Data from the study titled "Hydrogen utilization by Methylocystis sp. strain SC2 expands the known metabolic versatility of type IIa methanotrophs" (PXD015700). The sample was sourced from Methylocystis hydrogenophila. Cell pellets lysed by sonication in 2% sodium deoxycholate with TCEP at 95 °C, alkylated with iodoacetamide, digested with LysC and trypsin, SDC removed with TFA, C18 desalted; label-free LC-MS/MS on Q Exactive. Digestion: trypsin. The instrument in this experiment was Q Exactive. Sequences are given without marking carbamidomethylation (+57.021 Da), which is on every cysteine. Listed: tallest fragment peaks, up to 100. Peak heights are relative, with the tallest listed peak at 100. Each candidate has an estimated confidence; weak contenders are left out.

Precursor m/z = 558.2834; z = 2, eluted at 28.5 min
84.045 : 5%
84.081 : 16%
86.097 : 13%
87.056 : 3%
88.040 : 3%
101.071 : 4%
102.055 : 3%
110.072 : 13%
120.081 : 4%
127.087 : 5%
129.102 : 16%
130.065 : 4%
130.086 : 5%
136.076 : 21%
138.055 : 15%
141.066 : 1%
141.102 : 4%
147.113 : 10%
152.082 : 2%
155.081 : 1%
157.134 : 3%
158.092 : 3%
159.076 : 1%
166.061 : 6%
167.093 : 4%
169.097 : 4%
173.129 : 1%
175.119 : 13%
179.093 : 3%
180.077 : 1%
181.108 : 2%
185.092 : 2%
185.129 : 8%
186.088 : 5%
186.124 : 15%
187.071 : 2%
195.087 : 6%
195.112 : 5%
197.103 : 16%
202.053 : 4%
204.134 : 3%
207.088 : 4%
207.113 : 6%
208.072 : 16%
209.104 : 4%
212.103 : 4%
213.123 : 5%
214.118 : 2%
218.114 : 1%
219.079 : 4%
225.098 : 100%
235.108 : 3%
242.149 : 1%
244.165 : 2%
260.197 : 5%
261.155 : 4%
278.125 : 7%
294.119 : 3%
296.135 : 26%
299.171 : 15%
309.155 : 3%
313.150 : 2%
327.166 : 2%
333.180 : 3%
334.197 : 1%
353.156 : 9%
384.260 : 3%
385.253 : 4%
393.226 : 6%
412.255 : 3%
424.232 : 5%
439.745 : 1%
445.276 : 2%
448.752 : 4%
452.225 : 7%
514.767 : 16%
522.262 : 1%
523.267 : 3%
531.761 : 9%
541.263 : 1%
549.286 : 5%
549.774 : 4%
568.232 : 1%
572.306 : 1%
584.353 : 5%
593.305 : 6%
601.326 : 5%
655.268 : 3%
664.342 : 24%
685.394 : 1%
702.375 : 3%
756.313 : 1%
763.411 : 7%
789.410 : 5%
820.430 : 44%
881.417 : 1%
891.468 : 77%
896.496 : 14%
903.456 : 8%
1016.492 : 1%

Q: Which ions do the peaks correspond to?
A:
| m/z | ion |
|---|---|
| 175.12 | y1+ +R |
| 393.23 | y3+ +AF |
| 522.26 | y4+ +E |
| 593.31 | y5+ +A |
| 664.34 | y6+ +A |
| 763.41 | y7+ +V |
| 820.43 | y8+ +G |
| 891.47 | y9+ +A |
| 514.77 | y10++ +H |
| 225.10 | b2+ +SH |
| 296.14 | b3+ +A |
| 353.16 | b4+ +G |
| 452.23 | b5+ +V |
| 523.27 | b6+ +A |
| 158.09 | y1-NH3+ |
| 207.09 | b2-H2O+ |
| 278.13 | b3-H2O+ |
| 197.10 | a2+ |
| 424.23 | a5+ |
| 549.77 | parent-NH3++ |
| 181.11 | int. HA-CO |
| 209.10 | int. HA |
| 242.15 | int. VAA |
| 299.17 | int. AGVA |
| 84.05 | Imm-E-H2O |
| 102.06 | Imm-E |
| 110.07 | Imm-H |
| 120.08 | Imm-F |

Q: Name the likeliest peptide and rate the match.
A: {"SHAGVAAEAFR": 0.99}

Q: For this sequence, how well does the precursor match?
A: A theoretical m/z of 558.2833 puts the error at +0.3 ppm.

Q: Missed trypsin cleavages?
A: Missed cleavages: none.

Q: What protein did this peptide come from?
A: Aspartokinase (EHO51_06170, A0A3G8M4U2, Methylocystis rosea), residues 356 to 366 (not unique: other genes encoding it, 1).

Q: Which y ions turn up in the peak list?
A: y1, y3, y4, y5, y6, y7, y8, y9 and y10.